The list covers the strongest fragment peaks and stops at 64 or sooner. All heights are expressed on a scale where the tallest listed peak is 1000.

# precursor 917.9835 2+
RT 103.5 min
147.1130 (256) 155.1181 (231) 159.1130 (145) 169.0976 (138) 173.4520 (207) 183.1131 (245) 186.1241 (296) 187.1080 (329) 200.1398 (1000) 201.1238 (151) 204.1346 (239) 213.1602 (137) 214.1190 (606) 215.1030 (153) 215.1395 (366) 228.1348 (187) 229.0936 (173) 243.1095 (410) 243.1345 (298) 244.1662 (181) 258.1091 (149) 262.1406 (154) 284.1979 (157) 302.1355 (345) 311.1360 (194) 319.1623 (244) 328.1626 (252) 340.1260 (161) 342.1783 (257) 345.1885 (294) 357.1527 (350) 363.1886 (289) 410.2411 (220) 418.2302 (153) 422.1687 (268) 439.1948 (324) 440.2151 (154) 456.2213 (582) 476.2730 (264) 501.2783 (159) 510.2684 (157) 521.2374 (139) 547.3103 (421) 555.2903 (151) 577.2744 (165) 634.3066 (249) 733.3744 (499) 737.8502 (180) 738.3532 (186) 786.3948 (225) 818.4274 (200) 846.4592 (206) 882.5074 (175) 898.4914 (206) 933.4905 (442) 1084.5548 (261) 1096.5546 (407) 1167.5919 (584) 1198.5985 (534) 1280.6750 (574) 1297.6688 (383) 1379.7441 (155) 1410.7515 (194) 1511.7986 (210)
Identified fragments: [(147.1130, "y1"), (262.1406, "y2"), (363.1886, "y3"), (476.2730, "y4"), (547.3103, "y5"), (733.3744, "y7"), (846.4592, "y8"), (933.4905, "y9"), (1096.5546, "y10"), (1167.5919, "y11"), (1280.6750, "y12"), (1379.7441, "y13"), (214.1190, "b2"), (328.1626, "b3"), (456.2213, "b4"), (555.2903, "b5"), (311.1360, "b3-NH3"), (439.1948, "b4-NH3"), (186.1241, "a2"), (258.1091, "int(GEA)"), (284.1979, "int(VIA)"), (342.1783, "int(NQV)"), (357.1527, "int(NNQ)")]
Call: VNNQVIAYSLGEALTDK (0.99)
Molecular formula: C80H131N21O28 | Theoretical neutral mass: 1833.9472 Da | Explained intensity: 43% | Cleavages seen: 14 of 16 | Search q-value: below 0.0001 | Protein match: Phosphatidylglycerol lysyltransferase C-terminal domain-containing protein (HMPREF0397_2111, D5RFX6) | Protein's organism: Fusobacterium nucleatum | Neutral mass: 1833.952 Da | Order taken from the database: V1-N2, G11-E12

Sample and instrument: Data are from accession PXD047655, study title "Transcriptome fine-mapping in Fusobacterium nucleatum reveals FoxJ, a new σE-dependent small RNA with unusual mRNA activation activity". The biological material was derived from Fusobacterium nucleatum subsp. nucleatum ATCC 23726. Experimental condition: strain: ATCC 23726; material: cells; genome: NZ_CP028109.1. Protease used: trypsin. Mass spectrometer: Orbitrap Fusion. Fragmentation method: HCD.